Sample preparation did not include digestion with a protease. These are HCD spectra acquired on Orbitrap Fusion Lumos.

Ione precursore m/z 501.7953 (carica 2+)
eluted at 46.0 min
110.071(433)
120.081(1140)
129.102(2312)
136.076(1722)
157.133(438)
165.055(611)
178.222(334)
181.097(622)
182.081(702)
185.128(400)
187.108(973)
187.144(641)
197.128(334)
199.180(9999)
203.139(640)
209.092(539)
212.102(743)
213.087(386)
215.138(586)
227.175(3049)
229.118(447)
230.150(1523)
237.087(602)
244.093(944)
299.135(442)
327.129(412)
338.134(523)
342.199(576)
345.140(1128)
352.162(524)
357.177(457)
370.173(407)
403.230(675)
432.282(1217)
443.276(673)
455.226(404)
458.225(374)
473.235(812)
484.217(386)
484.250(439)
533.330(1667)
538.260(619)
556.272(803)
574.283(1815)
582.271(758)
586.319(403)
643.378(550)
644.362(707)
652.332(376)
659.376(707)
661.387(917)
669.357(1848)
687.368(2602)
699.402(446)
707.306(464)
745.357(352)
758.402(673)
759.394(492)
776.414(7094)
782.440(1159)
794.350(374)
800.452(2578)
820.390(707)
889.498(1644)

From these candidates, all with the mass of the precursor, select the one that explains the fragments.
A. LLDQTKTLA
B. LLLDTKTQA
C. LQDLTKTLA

A; LLDQTKTLA. Matched b and y ions stand at 10 for A, 3 for B and 7 for C.

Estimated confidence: very strong, 99%
Peak annotations:
185.13	y2-H2O
187.14	internal TL-CO
197.13	internal TL-H2O
199.18	a2
203.14	y2
215.14	internal TL
227.18	b2
229.12	internal LD
230.15	internal TK
244.09	internal DQ
327.13	internal DQT-H2O
342.20	b3
345.14	internal DQT
357.18	internal LDQ
432.28	y4
458.23	internal LDQT
473.24	internal DQTK
533.33	y5
643.38	y6-H2O
644.36	y6-NH3
661.39	y6
699.40	b6
758.40	y7-H2O
759.39	y7-NH3
776.41	y7
782.44	b7-H2O
800.45	b7
889.50	y8